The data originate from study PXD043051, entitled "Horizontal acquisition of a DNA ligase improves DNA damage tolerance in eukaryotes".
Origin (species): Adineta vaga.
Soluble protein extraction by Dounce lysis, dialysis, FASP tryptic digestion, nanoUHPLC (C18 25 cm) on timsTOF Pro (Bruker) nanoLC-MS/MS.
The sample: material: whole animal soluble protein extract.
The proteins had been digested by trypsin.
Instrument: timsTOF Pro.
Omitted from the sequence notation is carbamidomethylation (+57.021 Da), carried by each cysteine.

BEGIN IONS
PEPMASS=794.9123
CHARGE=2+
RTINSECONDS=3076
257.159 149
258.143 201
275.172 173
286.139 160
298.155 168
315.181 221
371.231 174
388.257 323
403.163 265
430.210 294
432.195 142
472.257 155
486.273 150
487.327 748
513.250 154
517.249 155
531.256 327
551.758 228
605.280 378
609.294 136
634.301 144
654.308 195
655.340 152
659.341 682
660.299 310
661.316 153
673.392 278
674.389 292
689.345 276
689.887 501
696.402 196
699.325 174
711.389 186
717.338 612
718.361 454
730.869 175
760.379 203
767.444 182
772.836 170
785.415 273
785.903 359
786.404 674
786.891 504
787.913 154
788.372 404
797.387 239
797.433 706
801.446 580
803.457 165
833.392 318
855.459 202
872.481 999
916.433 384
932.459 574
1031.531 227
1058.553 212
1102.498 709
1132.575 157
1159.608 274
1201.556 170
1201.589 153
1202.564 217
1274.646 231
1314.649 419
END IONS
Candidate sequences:
- KWDTWAQADVLQK (99%)
Modifications: none; Theoretical neutral mass: 1587.8045 Da; Precursor error: +3.5 ppm; Share of listed intensity explained: 58%; Bond coverage: 10 of 12; Observed mass: 1587.810 Da; Order not shown by the fragments: A8-D9, Q12-K13
Marked peaks: 275.172 y2 | 388.257 y3 | 487.327 y4 | 673.392 y6 | 801.446 y7 | 872.481 y8 | 1058.553 y9 | 1159.608 y10 | 1274.646 y11 | 730.869 y12++ | 315.181 b2 | 430.210 b3 | 531.256 b4 | 717.338 b5 | 788.372 b6 | 916.433 b7 | 1102.498 b9 | 551.758 b9++ | 1201.556 b10 | 1314.649 b11 | 257.159 y2-H2O | 258.143 y2-NH3 | 371.231 y3-NH3 | 855.459 y8-NH3 | 298.155 b2-NH3 | 513.250 b4-H2O | 699.325 b5-H2O | 689.345 a5 | 760.379 a6 | 785.903 p-H2O++ | 786.404 p-NH3++ | 286.139 internal ADV | 403.163 internal WDT | 1202.564 b10 13C